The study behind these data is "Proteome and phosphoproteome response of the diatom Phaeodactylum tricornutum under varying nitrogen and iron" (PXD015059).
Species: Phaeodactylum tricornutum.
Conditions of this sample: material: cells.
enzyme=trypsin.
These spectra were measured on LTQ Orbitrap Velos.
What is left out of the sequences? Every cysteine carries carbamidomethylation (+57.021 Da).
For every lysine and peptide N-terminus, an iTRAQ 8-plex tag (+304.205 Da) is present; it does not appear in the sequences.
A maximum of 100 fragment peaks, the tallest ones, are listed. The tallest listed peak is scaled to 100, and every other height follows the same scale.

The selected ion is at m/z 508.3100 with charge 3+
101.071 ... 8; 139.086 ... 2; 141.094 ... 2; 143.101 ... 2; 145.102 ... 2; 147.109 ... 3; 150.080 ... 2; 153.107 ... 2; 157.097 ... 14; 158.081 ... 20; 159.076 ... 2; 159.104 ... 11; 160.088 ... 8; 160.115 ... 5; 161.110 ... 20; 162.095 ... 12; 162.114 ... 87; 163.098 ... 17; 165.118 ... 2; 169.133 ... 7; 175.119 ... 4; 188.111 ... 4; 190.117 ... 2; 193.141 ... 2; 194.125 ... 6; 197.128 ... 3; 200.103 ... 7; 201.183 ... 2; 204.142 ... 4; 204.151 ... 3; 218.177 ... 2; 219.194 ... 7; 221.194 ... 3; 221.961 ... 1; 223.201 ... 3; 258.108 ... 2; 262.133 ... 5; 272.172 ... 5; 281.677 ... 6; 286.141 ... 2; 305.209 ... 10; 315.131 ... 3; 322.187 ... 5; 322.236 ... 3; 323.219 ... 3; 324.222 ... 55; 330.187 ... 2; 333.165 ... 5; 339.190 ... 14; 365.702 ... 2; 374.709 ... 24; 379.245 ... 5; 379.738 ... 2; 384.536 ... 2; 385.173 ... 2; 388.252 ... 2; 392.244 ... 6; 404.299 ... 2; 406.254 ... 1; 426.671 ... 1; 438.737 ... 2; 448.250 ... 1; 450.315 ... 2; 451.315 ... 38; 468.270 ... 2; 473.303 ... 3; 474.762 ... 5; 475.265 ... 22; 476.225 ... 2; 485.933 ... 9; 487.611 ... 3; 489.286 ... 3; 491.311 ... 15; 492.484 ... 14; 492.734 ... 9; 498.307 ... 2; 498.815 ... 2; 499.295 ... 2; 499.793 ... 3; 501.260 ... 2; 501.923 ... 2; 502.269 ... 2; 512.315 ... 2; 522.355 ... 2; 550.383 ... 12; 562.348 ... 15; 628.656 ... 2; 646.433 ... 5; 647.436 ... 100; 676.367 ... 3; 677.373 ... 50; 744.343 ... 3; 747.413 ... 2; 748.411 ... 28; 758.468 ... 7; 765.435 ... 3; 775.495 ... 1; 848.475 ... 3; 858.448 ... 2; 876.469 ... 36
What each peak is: 101.071: immonium Q, 169.133: int. PV-CO, 197.128: int. PV, 200.103: int. AQ, 258.108: int. ADA, 286.141: int. VAD, 305.209: whole tag, 315.131: int. DAQ, 324.222: y3++, 379.738: y4-NH3++, 388.252: y4++, 392.244: b1, 451.315: y1, 473.303: b2-H2O, 491.311: b2, 550.383: y2, 562.348: b3, 647.436: y3, 677.373: b4, 748.411: b5, 758.468: y4-NH3, 775.495: y4, 848.475: a6, 876.469: b6
ID: SVADAQPVK (99%)
PTMs: only the fixed ones
Intensity explained: 48%
Bond coverage: 8 of 8
Organism: Phaeodactylum tricornutum